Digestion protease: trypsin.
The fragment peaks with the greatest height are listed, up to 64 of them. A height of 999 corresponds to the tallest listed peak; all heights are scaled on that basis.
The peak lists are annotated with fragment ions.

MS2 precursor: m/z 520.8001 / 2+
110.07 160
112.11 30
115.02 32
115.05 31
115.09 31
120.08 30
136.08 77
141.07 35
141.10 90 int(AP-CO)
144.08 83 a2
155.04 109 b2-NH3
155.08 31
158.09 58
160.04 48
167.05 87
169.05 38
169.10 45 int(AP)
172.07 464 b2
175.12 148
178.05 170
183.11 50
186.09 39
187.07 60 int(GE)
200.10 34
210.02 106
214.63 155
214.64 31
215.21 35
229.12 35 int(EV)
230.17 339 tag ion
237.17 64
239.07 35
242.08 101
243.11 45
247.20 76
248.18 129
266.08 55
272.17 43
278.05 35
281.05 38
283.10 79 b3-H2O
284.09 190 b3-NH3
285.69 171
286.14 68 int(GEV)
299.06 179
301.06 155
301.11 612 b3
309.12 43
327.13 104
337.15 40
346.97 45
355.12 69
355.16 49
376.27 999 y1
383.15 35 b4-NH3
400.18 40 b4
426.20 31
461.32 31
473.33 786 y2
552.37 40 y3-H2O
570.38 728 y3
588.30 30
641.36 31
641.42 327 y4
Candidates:
1) NGEVAPPK[TMT6plex] [99%]
Molecular formula: C43[13C]4H78N11[15N]O14; Share of listed intensity explained: 63%; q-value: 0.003; Stretches of unproven order: N1-G2